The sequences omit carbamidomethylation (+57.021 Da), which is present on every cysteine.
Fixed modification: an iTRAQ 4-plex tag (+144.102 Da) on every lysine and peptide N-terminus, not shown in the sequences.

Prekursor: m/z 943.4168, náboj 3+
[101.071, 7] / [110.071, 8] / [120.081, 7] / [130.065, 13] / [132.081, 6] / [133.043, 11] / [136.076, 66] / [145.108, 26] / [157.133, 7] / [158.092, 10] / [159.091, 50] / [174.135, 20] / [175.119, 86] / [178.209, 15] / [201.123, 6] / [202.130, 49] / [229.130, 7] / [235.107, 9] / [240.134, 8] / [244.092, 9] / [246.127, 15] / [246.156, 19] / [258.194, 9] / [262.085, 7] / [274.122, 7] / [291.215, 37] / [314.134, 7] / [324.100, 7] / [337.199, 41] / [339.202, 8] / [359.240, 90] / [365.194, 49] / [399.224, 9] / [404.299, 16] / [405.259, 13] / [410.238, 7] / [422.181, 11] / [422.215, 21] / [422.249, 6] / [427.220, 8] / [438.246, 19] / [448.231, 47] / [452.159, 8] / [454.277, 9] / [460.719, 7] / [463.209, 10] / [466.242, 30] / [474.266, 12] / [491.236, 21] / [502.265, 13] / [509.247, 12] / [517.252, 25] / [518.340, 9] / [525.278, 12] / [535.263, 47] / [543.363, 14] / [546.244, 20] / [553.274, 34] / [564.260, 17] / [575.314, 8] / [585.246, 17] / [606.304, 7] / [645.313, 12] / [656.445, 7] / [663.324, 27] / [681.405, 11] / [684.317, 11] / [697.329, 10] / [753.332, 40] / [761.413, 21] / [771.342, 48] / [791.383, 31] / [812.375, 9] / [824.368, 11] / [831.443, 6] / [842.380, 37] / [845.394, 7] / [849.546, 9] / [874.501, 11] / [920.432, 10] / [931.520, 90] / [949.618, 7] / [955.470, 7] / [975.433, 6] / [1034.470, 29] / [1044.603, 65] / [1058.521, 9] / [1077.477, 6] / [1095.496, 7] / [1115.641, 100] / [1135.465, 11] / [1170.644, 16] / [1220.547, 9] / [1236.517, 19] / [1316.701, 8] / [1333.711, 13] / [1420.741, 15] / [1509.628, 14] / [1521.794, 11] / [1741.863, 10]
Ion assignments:
101.071 immonium Q
133.043 immonium C(cam)
136.076 immonium Y
145.108 tag ion
158.092 y1-NH3
159.091 immonium W
175.119 y1
246.156 b1
422.181 y3
452.159 int. CYQ
463.209 b3
546.244 b4-H2O
564.260 b4
585.246 y4
645.313 b5-H2O
663.324 b5
684.317 y5
791.383 b6
812.375 y6
920.432 b7
975.433 y7
1034.470 b8
1135.465 y8
1220.547 b9
1236.517 y9
1509.628 y11
Peptide: TCGTVQENWVCLTCYQVYCSR, 0.99
Modified residues: only the fixed ones | Formula: C116[13C]3H182N33[15N]O38S4 | Mass error: -0.8 ppm | Bonds covered: 17 of 20 | From protein: Protein deacetylase HDAC6 (Hdac6, Q9Z2V5) | Residues: 1069-1089 | Stretches of unproven order: C2-G3, C11-L12, C19-S20

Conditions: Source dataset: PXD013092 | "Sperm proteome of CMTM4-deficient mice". The sample was sourced from Mus musculus. Sample details: material: sperm; itraq mix: Cmtm4 knockout and wild type. Digested with trypsin. Acquisition was done on Q Exactive.